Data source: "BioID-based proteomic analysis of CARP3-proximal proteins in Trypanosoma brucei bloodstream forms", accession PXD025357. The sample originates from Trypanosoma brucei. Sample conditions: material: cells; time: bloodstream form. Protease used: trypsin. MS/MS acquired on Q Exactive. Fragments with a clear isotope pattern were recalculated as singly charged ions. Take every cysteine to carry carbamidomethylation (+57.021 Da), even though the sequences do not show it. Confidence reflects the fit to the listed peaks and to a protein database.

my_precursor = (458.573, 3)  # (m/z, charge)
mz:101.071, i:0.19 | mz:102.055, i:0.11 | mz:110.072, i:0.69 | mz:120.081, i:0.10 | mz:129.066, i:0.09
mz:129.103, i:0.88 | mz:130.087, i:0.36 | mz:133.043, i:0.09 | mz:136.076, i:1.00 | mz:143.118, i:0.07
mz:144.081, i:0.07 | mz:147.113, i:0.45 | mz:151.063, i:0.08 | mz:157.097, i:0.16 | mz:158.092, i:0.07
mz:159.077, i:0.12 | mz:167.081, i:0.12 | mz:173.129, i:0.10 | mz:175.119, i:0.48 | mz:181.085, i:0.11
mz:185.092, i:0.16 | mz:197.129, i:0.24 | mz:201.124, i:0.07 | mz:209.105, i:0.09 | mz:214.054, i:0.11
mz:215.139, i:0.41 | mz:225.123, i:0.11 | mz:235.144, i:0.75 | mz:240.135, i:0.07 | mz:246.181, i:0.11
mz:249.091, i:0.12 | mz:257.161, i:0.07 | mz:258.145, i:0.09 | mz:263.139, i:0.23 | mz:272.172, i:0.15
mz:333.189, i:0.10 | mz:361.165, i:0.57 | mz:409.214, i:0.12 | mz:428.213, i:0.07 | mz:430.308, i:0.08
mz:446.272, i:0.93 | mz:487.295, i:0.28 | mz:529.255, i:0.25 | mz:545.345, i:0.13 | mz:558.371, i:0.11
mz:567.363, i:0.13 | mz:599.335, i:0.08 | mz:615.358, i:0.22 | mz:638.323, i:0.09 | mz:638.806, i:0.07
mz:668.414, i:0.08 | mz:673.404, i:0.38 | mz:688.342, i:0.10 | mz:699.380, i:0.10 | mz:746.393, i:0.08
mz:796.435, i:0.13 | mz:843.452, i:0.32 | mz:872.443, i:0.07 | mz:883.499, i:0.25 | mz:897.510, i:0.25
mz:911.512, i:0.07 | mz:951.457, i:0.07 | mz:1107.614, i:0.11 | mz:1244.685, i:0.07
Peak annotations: {"y(1) +K": 147.113, "y(2) +V": 246.181, "y(4) +AI": 430.308, "y(5) +H": 567.363, "y(6) +T": 668.414, "y(8) +NT": 883.499, "b(2) +TM[+15.9949]": 249.091, "y(1)-H2O": 129.103, "y(1)-NH3": 130.087, "y(10)-H2O": 1107.614, "b(2)-CH4SO": 185.092, "b(9)-CH4SO": 951.457, "immonium E": 102.055, "immonium H": 110.072}
Proposed peptides:
#1 TM[+15.9949]EINTTHAIVK (prob. 0.99)
Modified residues: oxidation on M2; Molecular formula: C58H100N16O20S; Calculated monoisotopic mass: 1372.7021 Da; Matched intensity: 27%; Bonds covered: 7 of 11; Taxon: Trypanosoma brucei; Neutral mass: 1372.697 Da